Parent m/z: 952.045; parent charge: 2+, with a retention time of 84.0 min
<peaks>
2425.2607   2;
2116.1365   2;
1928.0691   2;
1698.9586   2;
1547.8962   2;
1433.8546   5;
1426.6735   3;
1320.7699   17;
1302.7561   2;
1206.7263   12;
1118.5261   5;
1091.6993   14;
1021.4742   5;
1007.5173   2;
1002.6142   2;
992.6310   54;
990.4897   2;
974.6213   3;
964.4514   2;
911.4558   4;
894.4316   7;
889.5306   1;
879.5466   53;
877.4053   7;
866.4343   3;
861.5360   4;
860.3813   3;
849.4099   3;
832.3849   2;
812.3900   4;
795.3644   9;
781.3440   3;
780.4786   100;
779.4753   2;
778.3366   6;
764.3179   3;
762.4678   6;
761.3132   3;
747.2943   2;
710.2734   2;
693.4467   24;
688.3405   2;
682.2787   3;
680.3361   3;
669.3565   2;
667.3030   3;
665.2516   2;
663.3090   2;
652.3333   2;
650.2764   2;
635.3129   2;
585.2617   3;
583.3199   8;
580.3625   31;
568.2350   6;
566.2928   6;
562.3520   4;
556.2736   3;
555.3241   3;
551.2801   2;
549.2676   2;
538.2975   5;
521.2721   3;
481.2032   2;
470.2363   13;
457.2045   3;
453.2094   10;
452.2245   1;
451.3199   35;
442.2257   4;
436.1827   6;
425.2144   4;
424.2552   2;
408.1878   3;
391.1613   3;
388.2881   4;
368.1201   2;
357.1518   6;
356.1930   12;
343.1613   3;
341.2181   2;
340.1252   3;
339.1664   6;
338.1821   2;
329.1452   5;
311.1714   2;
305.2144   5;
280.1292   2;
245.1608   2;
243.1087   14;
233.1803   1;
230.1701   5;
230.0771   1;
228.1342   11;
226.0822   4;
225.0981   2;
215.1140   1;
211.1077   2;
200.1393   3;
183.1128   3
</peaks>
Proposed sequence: LNQNLNDVLVSLEK(tmtpro), 99%
PTMs: a TMTpro tag on K14
Elemental formula: C77[13C]7H144N20[15N]2O27
Intensity explained: 76%
Cleavages seen: 12 of 13
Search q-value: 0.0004
Neutral mass: 1902.075 Da
Order not fixed by the main ion series: L1-N2
Explained peaks: 200.1393 [a2]; 211.1077 [b2-17]; 215.1140 [NQ-28 internal]; 228.1342 [b2]; 230.0771 [ND internal]; 243.1087 [NQ internal]; 305.2144 [whole tag]; 329.1452 [NDV internal]; 338.1821 [b3-18]; 339.1664 [b3-17]; 343.1613 [LND internal]; 356.1930 [b3]; 357.1518 [NQN internal]; 451.3199 [y1]; 452.2245 [b4-18]; 453.2094 [b4-17]; 457.2045 [NLND internal]; 470.2363 [b4]; 555.3241 [a5]; 562.3520 [y2-18]; 566.2928 [b5-17]; 580.3625 [y2]; 583.3199 [b5]; 680.3361 [b6-17]; 693.4467 [y3]; 762.4678 [y4-18]; 780.4786 [y4]; 795.3644 [b7-17]; 812.3900 [b7]; 861.5360 [y5-18]; 879.5466 [y5]; 894.4316 [b8-17]; 911.4558 [b8]; 974.6213 [y6-18]; 992.6310 [y6]; 1007.5173 [b9-17]; 1091.6993 [y7]; 1206.7263 [y8]; 1302.7561 [y9-18]; 1320.7699 [y9]; 1433.8546 [y10]; 1547.8962 [y11]

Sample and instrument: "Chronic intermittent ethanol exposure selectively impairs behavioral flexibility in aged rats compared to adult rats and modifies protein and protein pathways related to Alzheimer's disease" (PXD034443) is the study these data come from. The sample under study is from Rattus norvegicus. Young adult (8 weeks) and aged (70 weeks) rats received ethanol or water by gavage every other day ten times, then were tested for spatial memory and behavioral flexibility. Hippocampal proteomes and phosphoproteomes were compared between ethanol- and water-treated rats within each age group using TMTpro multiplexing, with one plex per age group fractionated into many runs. Recorded for this sample: material: hippocampus; time: young adult (8 weeks old at start); tmt mix: ethanol gavage and water gavage rats; fraction: 23. The protein sample was treated with trypsin for digestion. For these measurements the instrument was Q Exactive HF.